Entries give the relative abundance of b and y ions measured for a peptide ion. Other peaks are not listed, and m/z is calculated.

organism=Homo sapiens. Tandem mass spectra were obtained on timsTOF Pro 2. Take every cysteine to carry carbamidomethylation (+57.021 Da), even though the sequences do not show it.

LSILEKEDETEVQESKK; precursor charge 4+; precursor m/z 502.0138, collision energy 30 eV
275.21	80	y2
359.71	75	y6++
362.24	73	y3
491.28	46	y4
619.34	73	y5
644.32	82	b11++
661.31	100	y11++
718.41	59	y6
725.36	79	y12++
789.88	60	y13++
846.42	57	y14++
847.45	63	y7
946.48	31	y16++
1057.54	27	b9
1192.57	34	y10

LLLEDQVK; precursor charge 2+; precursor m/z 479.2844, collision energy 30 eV
340.26	23	b3
374.24	6	y3
489.27	16	y4
618.31	55	y5
731.39	100	y6
844.48	23	y7

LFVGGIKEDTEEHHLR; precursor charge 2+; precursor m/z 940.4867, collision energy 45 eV
360.23	35	b3
425.26	78	y3
474.27	100	b5
562.32	70	y4
691.36	48	y5
715.45	26	b7
820.41	6	y6
959.52	67	b9
1036.48	43	y8
1165.52	35	y9
1293.62	60	y10
1520.75	68	y13

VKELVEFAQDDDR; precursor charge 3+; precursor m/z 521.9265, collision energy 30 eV
290.15	33	y2
405.17	42	y3
470.30	47	b4
520.20	100	y4
569.37	31	b5
648.26	23	y5
698.41	36	b6
719.30	95	y6
845.48	27	b7
866.36	45	y7
995.41	33	y8

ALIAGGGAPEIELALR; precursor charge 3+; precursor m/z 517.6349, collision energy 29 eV
288.20	59	y2
298.21	34	b3
359.24	34	y3
369.25	19	b4
470.78	35	y8++
472.32	69	y4
540.31	61	b7
601.37	100	y5
611.35	44	b8
708.40	32	b9
714.45	51	y6
837.45	36	b10
843.49	24	y7
940.55	35	y8
1182.65	22	y12
1253.68	25	y13

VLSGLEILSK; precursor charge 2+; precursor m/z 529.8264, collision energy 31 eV
213.16	45	b2
347.23	29	y3
460.31	40	y4
589.36	74	y5
599.34	15	b6
702.44	25	y6
759.46	28	y7
846.49	100	y8
959.58	20	y9

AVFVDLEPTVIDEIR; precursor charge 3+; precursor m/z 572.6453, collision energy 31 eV
532.27	78	y4
532.28	94	b5
645.36	68	y5
645.36	100	b6
744.43	52	y6
1299.68	82	y11

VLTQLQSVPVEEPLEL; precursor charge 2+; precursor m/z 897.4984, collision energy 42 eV
471.28	91	y4
555.35	41	b5
600.32	60	y5
683.41	68	b6
770.44	49	b7
869.51	40	b8
925.49	100	y8
1024.56	72	y9
1065.63	54	b10
1111.59	41	y10
1239.65	21	y11
1323.72	34	b12

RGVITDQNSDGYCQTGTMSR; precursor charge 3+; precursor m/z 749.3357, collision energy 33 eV
393.19	77	y3
426.28	64	b4
442.73	63	b8++
470.70	100	y8++
486.25	26	b9++
527.33	53	b5
551.26	89	y5
552.23	50	y9++
572.27	57	b11++
580.74	69	y10++
642.36	80	b6
652.31	75	y6
653.80	77	b12++
681.77	56	y12++
733.82	36	b13++
770.42	45	b7
780.37	39	y7
797.85	41	b14++
848.37	61	b15++
884.46	50	b8
940.40	45	y8
971.49	59	b9
992.93	59	b18++
1086.52	24	b10
1103.46	50	y9
1143.54	29	b11
1160.48	36	y10
1275.51	50	y11